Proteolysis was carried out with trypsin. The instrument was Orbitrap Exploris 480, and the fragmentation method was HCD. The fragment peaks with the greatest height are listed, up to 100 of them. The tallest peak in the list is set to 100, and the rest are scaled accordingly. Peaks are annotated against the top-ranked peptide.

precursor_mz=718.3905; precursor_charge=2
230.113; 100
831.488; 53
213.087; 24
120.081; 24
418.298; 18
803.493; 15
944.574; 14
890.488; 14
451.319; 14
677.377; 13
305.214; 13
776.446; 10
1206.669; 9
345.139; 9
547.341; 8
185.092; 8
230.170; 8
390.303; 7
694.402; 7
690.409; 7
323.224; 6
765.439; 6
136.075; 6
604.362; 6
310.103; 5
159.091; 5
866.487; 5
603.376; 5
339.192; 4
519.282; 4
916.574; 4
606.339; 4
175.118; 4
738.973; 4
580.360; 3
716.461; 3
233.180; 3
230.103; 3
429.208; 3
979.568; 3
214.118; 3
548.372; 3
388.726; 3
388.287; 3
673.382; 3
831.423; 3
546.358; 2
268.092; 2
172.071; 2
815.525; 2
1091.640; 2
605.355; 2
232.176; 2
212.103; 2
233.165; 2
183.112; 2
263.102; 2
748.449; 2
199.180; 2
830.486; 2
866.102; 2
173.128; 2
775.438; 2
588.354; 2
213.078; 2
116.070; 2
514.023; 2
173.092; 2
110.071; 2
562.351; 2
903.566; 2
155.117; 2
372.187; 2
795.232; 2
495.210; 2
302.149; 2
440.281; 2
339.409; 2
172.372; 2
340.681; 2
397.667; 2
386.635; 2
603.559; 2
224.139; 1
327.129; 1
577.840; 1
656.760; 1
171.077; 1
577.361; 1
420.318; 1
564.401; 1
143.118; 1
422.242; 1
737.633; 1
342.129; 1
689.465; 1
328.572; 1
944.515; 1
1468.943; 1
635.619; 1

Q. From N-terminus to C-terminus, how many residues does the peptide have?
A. Number of residues: 10.

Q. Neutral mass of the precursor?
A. Result 1434.766 Da; calc: (m/z − 1.00728) × 2.

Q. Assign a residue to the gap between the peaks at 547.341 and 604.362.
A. With a residue mass of 57.021, glycine (G) matches the gap of 57.021.

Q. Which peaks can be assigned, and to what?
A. y2 +PN 230.113 | y3 +D 345.139 | b1 +[TMTpro]-I 418.298 | b2 +E 547.341 | b3 +G 604.362 | b5 +NL 831.488 | b6 +I 944.574 | b7 +F 1091.640 | b8 +D 1206.669 | y2-H2O 212.103 | y2-NH3 213.087 | y3-H2O 327.129 | a1 390.303 | a5 803.493 | a6 916.574 | internal GN 172.071 | internal FD 263.102 | F immonium 120.081 | intact tag 305.214

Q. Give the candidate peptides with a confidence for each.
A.
* [TMTpro]-IEGNLIFDPN: 99%

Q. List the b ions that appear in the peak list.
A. b1, b2, b3, b5, b6, b7 and b8.